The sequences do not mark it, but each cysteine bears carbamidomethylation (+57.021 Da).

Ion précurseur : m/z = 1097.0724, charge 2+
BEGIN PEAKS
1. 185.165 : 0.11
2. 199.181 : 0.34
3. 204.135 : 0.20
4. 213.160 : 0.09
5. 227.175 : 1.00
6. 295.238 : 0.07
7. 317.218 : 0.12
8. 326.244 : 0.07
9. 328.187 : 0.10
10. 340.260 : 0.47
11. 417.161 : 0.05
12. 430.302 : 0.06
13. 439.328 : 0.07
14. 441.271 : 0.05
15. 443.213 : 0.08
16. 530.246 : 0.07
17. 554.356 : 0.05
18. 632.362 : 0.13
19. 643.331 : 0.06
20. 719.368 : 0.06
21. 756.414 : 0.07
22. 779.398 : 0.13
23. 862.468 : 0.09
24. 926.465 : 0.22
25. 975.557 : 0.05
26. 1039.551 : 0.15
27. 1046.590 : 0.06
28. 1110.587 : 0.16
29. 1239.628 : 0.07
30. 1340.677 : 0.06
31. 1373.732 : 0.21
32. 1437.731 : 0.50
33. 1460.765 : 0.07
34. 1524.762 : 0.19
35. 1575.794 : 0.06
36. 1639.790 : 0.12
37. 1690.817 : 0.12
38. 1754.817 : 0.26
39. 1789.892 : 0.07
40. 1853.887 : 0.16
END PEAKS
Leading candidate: ILIVDDSPTEALFM(ox)SDLLGK - confident
Mods: oxidation on M14 | Precursor error: +0.7 ppm | Share of listed intensity explained: 97% | Bonds covered: 16 of 19 | Protein: Response regulator (pilH, Q0KDN6) | Position in protein: 7-26 | Protein's organism: Cupriavidus necator | Observed mass: 2192.130 Da
Annotated peaks: {"185.165": "int(IV-CO)", "199.181": "a2", "204.135": "y2", "213.160": "int(IV)", "227.175": "b2", "317.218": "y3", "326.244": "int(LIV)", "328.187": "int(IVD)", "340.260": "b3", "417.161": "int(VDDS)", "430.302": "y4", "439.328": "b4", "441.271": "int(LIVD)", "443.213": "int(IVDD)", "554.356": "b5", "632.362": "y6", "719.368": "y13^2", "756.414": "b7", "779.398": "y7", "862.468": "y8-CH4SO", "926.465": "y8", "975.557": "y9-CH4SO", "1039.551": "y9", "1046.590": "y10-CH4SO", "1110.587": "y10", "1239.628": "y11", "1340.677": "y12", "1373.732": "y13-CH4SO", "1437.731": "y13", "1460.765": "y14-CH4SO", "1524.762": "y14", "1575.794": "y15-CH4SO", "1639.790": "y15", "1690.817": "y16-CH4SO", "1754.817": "y16", "1789.892": "y17-CH4SO", "1853.887": "y17"}

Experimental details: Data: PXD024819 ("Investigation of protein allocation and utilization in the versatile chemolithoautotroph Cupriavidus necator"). The biological source of the sample is Cupriavidus necator H16. Sample conditions: strain: H16 (DSM 428); genome: GCA_000009285.2; material: whole cells; setting: chemostat steady state; medium: minimal medium, ammonium limitation (fructose carbon source); dilution rate: 0.25 per hour. The sample was digested using trypsin. Measured on Q Exactive HF (HCD).